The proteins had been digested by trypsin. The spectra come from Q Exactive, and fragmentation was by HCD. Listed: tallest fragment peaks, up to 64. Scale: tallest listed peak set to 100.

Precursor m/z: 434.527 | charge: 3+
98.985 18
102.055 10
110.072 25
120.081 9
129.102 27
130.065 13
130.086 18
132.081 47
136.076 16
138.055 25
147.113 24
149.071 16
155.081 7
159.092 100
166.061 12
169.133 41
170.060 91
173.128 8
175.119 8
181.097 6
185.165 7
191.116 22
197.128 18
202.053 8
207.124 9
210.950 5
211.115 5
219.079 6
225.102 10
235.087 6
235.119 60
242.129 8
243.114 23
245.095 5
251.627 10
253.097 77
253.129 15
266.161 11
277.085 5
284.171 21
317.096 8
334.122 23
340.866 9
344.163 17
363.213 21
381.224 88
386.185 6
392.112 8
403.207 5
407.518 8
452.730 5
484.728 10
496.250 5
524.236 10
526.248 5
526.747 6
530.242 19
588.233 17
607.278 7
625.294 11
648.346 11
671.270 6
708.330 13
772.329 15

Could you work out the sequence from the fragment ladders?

The precursor is at m/z 434.527, its charge is 3+, and its neutral mass is 1300.559 Da.

Start at 19.018 (water plus a proton) and follow the y series from the C-terminus:
y1 147.113: +128.095 = K
y2 284.171: +137.058 = H
y3 381.224: +97.053 = P
y4 496.250: +115.026 = D
y5 625.294: +129.044 = E
y6 772.329: +147.035 = M(+15.99)
Remainder from the last y ion to MH+: 529.24 = unidentified residues

Reading from the N-terminal end, the b series starts at a proton (1.007):
b2 334.122: +333.115 = a mass that would fit M(+15.99) + W
b4 530.242: +196.120 = a mass that would fit P + V

So far the sequence reads {333.115}{196.120}M[Oxidation]EDPHK, with masses in place of the unread parts.

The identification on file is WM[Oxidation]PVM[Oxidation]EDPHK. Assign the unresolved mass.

333.115: WM[Oxidation], 333.115 by calculation
196.120: PV, 196.121 by calculation
Calculated mass 1300.558 Da; observed 1300.559 Da.

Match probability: 99%
Annotation:
- immonium E, 102.055
- immonium H, 110.072
- y1-H2O, 129.102
- y1-NH3, 130.086
- y1, 147.113
- immonium W, 159.092
- y3++, 191.116
- y2-H2O, 266.161
- y2, 284.171
- b2, 334.122
- int(M[Oxidation]PV), 344.163
- y3-H2O, 363.213
- y3, 381.224
- int(M[Oxidation]ED), 392.112
- y8-CH4SO++, 452.730
- y8++, 484.728
- y4, 496.250
- b4, 530.242
- int(PVM[Oxidation]ED), 588.233
- y5-H2O, 607.278
- y5, 625.294
- y6-CH4SO, 708.330
- y6, 772.329